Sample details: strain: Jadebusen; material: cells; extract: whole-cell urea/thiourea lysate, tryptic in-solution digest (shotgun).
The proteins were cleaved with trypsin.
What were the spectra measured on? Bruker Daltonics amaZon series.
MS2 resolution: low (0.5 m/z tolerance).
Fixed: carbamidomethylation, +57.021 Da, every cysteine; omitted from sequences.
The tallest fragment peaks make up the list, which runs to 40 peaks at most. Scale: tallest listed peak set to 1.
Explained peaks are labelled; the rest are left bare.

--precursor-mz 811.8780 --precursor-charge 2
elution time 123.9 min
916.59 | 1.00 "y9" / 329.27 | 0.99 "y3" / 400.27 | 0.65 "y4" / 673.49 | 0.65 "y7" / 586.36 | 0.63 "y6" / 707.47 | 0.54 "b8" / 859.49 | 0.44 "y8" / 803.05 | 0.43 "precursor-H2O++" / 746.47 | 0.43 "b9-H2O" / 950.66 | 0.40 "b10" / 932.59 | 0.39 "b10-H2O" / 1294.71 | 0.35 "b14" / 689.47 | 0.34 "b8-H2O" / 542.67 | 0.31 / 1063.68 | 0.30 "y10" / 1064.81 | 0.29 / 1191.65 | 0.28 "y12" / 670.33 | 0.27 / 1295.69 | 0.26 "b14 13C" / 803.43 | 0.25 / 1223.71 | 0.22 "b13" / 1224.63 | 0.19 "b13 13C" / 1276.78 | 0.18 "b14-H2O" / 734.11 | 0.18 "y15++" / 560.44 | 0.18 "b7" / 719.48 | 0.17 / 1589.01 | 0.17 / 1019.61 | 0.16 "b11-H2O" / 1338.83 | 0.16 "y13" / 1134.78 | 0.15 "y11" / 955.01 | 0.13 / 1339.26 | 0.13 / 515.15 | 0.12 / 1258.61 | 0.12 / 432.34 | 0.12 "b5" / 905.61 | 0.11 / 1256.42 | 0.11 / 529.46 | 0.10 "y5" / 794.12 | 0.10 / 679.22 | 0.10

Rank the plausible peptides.
VGGAFGAFGWSGEAPGR
Confidence: confident

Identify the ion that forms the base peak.
m/z: 916.59 | Ion: y9 | Description: the last 9 residues (GWSGEAPGR), charge 1+

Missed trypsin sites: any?
No, none.

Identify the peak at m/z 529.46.
The m/z 529.46 peak is y5, meaning the last 5 residues (EAPGR), charge 1+.

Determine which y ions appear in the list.
y3, y4, y5, y6, y7, y8, y9, y10, y11, y12, y13 and y15.